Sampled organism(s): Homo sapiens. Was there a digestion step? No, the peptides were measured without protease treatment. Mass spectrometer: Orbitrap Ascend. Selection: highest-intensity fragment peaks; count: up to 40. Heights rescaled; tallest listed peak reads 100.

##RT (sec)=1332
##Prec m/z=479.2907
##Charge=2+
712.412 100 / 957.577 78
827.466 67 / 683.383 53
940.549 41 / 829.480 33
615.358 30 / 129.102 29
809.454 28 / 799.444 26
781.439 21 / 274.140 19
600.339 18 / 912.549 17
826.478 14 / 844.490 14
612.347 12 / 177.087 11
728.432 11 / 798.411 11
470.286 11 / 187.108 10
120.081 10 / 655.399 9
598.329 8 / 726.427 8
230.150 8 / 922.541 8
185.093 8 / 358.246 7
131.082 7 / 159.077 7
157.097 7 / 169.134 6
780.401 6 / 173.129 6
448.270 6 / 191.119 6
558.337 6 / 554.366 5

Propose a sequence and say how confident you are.
- KTKPVTGNL 0.99

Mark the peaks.
ion	m/z
b2	230.150
b3	358.246
precursor-H2O^2+	470.286
b5	554.366
y6	600.339
y7	728.432
b8-NH3	809.454
b8	826.478
y8	829.480
precursor	957.577

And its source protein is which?
Cytoplasmic dynein 1 heavy chain 1 (DYNC1H1, Q14204), residues 1263 to 1271.

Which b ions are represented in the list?
b2, b3, b5 and b8.

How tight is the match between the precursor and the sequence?
Error +1.4 ppm vs. calculated m/z 479.2900.